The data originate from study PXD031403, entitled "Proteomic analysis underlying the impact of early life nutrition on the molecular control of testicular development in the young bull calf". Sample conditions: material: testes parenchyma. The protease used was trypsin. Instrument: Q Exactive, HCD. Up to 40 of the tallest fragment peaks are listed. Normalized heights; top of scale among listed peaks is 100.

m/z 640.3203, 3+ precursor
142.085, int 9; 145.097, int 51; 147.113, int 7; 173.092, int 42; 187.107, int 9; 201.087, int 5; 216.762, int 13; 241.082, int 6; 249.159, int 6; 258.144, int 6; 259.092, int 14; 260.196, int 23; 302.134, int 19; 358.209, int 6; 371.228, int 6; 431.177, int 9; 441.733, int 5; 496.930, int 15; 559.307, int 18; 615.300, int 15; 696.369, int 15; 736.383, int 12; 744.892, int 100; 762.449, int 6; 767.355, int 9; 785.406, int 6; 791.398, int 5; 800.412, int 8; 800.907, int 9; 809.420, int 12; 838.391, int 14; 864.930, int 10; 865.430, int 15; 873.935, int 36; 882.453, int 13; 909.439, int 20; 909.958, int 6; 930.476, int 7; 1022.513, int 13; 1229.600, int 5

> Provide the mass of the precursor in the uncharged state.
1917.939 Da, i.e. (m/z − 1.00728) × 3.

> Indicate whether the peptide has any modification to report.
Negative.

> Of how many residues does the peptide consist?
17 residues long.

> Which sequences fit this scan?
1. TAEEPPQRQPPEPSDLK, 99%

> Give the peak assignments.
147.113 → y1
260.196 → y2
559.307 → y5
785.406 → y7
882.453 → y8
441.733 → y8^2+
696.369 → y12^2+
744.892 → y13^2+
809.420 → y14^2+
873.935 → y15^2+
173.092 → b2
302.134 → b3
431.177 → b4
909.439 → b8
865.430 → y8-NH3
736.383 → y13-NH3^2+
800.412 → y14-H2O^2+
800.907 → y14-NH3^2+
864.930 → y15-H2O^2+
145.097 → a2
201.087 → internal-AE
241.082 → internal-EE-H2O
259.092 → internal-EE

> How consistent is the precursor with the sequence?
The mass error is -2.2 ppm, as the calculated m/z is 640.3217.

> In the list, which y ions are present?
y1, y2, y5, y7, y8, y12, y13, y14 and y15.

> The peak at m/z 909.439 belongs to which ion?
That peak, m/z 909.439, is b8: the first 8 residues (TAEEPPQR), charge 1+.